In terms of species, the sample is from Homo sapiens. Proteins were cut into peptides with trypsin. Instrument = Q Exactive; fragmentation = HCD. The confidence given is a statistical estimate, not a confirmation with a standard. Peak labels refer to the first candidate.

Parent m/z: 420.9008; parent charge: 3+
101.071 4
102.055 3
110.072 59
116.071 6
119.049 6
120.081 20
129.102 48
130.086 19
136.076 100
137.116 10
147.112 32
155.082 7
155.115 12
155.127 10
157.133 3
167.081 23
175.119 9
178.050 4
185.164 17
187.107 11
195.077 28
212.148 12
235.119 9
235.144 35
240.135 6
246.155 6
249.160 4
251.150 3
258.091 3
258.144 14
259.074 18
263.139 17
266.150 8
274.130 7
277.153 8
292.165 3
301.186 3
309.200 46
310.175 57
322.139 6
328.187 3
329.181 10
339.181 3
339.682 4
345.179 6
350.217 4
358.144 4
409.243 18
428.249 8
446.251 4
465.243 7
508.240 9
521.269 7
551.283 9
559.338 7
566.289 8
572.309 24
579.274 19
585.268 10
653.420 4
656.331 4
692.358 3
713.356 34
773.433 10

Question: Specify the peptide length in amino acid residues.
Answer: 11 amino acid residues.

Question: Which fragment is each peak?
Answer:
101.071: a_1
110.072: imm(H)
137.116: y_1-H2O
155.127: y_1
212.148: y_2
258.091: b_2-H2O
259.074: b_2-NH3
309.200: y_3
328.187: int. VID
350.217: int. VLH
358.144: b_3-NH3
428.249: y_4-H2O
446.251: y_4
465.243: int. DVLH
559.338: y_5
585.268: b_5-H2O
773.433: y_7

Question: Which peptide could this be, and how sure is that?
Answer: QM[Oxidation]VIDVLHPGK[Label:13C(6)15N(2)] - 99%

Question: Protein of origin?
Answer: Small ribosomal subunit protein eS24 (RPS24, P62847), residues 22 to 32.

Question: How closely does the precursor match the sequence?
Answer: Since the calculated m/z is 420.9002, the error works out to +1.4 ppm.

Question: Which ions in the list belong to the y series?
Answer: y1, y2, y3, y4, y5 and y7.

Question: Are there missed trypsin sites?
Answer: No, none.